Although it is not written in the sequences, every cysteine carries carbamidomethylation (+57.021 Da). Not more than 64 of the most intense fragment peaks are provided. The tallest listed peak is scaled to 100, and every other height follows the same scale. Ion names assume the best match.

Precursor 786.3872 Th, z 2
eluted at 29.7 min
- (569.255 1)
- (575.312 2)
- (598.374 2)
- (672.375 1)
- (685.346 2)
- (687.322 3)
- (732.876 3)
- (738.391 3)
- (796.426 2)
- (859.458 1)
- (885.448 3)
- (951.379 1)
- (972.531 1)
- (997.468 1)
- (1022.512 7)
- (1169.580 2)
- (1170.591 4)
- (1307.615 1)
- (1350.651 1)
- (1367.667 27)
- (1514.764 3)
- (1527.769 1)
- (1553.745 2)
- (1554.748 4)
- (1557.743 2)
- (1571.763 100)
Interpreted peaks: 575.312 is y5; 738.391 is y6; 885.448 is y7; 1022.512 is y8; 1169.580 is y9; 1367.667 is y11; 1514.764 is y12; 687.322 is b6; 997.468 is b8; 1350.651 is y11-NH3; 1571.763 is precursor
Best match: GFPTFHFYVNQSK (very strong)
Elemental formula: C76H102N18O19
Calculated mass: 1570.7569 Da
Mass error: +1.9 ppm
Share of listed intensity explained: 84%
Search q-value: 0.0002
Residues the ladder does not order: P3-T4, V9-K13

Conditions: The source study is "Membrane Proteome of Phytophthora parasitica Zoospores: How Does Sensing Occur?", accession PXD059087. The sample was sourced from Phytophthora nicotianae. The study asks which membrane proteins of Phytophthora parasitica zoospores could mediate environmental sensing, and whether they are polarized between flagella and cell body. Flagella and cell bodies were separated by vortexing, enriched for membrane proteins, gel-fractionated into bands and analysed by label-free LC-MS/MS in four biological replicates per fraction. The sample: material: zoospore flagella membrane fraction; time: zoospore stage; medium: V8 liquid medium, then 2% water agar for 7 days, zoospores released in water; extract: membrane-enriched (Mem-PER), SDS-PAGE gel band in-gel tryptic digest. The protease here was trypsin. MS/MS acquired on timsTOF Pro.